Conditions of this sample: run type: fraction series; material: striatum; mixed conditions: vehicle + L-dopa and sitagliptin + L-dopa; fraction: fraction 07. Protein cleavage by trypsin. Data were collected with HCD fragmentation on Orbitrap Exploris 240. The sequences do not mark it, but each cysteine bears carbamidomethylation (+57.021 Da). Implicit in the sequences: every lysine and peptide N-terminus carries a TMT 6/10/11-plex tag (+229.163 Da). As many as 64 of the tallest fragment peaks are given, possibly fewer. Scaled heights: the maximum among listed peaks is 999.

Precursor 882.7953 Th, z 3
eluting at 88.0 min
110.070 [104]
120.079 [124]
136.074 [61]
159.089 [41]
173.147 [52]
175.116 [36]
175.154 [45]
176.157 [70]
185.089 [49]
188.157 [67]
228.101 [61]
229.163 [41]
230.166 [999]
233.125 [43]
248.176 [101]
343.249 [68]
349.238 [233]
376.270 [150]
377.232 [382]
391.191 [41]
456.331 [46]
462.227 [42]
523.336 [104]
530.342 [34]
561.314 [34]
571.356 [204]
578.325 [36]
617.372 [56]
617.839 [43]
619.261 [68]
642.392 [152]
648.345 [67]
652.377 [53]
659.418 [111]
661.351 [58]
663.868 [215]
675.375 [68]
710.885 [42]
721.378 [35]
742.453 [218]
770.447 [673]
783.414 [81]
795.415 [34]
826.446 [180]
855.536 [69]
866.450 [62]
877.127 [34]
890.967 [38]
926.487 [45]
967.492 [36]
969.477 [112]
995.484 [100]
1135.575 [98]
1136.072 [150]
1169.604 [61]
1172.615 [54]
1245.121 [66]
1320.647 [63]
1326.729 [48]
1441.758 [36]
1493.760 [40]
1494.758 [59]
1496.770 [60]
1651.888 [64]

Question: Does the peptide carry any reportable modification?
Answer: None.

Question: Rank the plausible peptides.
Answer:
1) FPSSFAEPLDKGEMEFK 99%

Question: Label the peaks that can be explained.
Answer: Imm-F at 120.079, intact tag at 230.166, a1+ at 349.238, y1+ at 376.270, b1+ at 377.232, y2+ at 523.336, b3+ at 561.314, internal PSSFAE at 619.261, b4+ at 648.345, y3+ at 652.377, y7++ at 663.868, y8++ at 721.378, y4+ at 783.414, b5+ at 795.415, y10++ at 826.446, b6+ at 866.450, parent-NH3+++ at 877.127, y11++ at 890.967, y12++ at 926.487, a7+ at 967.492, y6+ at 969.477, b7+ at 995.484, y16++ at 1135.575, y16++ isotope at 1136.072, b10+ at 1320.647, y7+ at 1326.729, y8+ at 1441.758, y10+ at 1651.888

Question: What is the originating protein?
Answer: Microtubule-associated protein 2 (Map2, P20357), residues 167 to 183.